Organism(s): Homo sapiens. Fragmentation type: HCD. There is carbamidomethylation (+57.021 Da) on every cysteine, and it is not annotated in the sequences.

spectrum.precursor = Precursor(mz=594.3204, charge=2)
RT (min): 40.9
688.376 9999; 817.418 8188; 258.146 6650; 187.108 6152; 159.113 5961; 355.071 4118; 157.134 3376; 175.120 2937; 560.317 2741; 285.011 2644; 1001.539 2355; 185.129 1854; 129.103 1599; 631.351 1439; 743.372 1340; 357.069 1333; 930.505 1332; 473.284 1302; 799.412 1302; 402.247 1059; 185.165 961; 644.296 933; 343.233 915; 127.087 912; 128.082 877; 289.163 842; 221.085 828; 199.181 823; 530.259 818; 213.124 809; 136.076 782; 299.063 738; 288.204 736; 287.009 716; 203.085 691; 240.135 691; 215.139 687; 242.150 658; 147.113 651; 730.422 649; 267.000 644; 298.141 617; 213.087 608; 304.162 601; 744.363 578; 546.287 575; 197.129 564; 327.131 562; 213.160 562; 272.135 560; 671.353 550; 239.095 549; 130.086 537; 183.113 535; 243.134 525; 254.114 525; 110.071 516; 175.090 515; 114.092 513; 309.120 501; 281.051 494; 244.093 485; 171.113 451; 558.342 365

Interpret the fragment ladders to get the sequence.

The precursor, m/z 594.3204 with charge state 2+, has neutral mass 1186.626 Da.

y-ion series, C-terminus onward, starting at 19.018 (water plus a proton):
y1 175.120: +156.102 = R
y2 289.163: +114.043 = N
y3 402.247: +113.084 = L/I
y4 473.284: +71.037 = A
y5 560.317: +87.033 = S
y6 631.351: +71.034 = A
y7 688.376: +57.025 = G
y8 817.418: +129.042 = E
y9 930.505: +113.087 = L/I
y10 1001.539: +71.034 = A
Remaining mass between the last y ion and MH+: 186.09 = tentatively W, or S + V, order unknown

b ladder, starting at 1.007 for a proton, read from the N-terminus:
b2 187.108: +186.101 = tentatively S + V, order unknown
b3 258.146: +71.038 = A

Reading, N- to C-terminus: <gap 186.101>ALEGASALNR (unresolved stretches are given as masses). Any L could be I.

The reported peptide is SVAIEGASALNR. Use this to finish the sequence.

186.101 = SV (calculated 186.100)
Total: 1186.631 Da calculated, 1186.626 Da from the precursor.

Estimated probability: 90%
What each peak is: internal AI-CO at 157.134 | a(2) at 159.113 | internal VA at 171.113 | y(1) at 175.120 | internal AI at 185.129 | b(2) at 187.108 | internal IE-CO at 215.139 | b(3)-H2O at 240.135 | internal IE at 243.134 | b(3) at 258.146 | y(2)-NH3 at 272.135 | y(2) at 289.163 | y(3) at 402.247 | y(4) at 473.284 | y(5) at 560.317 | y(6) at 631.351 | y(7)-NH3 at 671.353 | y(7) at 688.376 | y(8)-H2O at 799.412 | y(8) at 817.418 | y(9) at 930.505 | y(10) at 1001.539